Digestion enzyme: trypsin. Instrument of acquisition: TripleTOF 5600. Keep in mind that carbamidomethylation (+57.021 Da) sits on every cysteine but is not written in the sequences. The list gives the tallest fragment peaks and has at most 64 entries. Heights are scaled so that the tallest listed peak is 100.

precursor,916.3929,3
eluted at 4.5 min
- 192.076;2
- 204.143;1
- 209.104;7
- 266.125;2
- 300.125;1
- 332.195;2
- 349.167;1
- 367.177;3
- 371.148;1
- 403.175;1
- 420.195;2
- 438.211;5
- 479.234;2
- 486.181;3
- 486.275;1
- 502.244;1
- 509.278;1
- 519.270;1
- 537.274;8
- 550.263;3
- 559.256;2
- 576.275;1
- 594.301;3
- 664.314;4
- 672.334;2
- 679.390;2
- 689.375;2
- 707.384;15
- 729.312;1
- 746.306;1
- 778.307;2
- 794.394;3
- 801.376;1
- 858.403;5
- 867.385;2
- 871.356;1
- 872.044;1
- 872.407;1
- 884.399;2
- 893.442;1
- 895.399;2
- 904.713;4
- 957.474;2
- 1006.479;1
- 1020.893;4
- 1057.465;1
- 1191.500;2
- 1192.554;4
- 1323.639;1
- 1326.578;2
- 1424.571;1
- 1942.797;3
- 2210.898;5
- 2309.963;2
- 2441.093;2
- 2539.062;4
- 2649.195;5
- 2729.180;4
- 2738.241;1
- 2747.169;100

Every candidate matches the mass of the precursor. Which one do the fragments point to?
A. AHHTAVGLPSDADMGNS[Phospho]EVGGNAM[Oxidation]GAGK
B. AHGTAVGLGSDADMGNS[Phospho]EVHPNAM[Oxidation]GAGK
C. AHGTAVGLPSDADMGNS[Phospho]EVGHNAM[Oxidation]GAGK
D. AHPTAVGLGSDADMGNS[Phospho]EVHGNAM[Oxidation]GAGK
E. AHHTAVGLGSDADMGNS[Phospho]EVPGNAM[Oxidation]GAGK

It's C: AHGTAVGLPSDADMGNS[Phospho]EVGHNAM[Oxidation]GAGK. Tally of matched b and y ions: 8 for A, 15 for B, 22 for C, 12 for D and 6 for E.

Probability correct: 99%
Assigned peaks: 209.104 [b2], 266.125 [b3], 332.195 [y4], 349.167 [b4-H2O], 367.177 [b4], 420.195 [b5-H2O], 438.211 [b5], 479.234 [y5], 486.181 [PSDAD internal], 519.270 [b6-H2O], 537.274 [b6], 550.263 [y6], 594.301 [b7], 664.314 [y7], 679.390 [a8], 689.375 [b8-H2O], 707.384 [b8], 729.312 [y15-H3PO4++], 746.306 [y15-CH4SO++], 778.307 [y15++], 794.394 [y9-CH4SO], 801.376 [y8], 858.403 [y9], 957.474 [y10], 1006.479 [b11], 1020.893 [y20++], 1192.554 [b13], 1326.578 [y14-H3PO4], 1424.571 [y14], 1942.797 [y20-H3PO4], 2210.898 [y22], 2309.963 [y23], 2441.093 [y26-H3PO4], 2539.062 [y26], 2747.169 [precursor]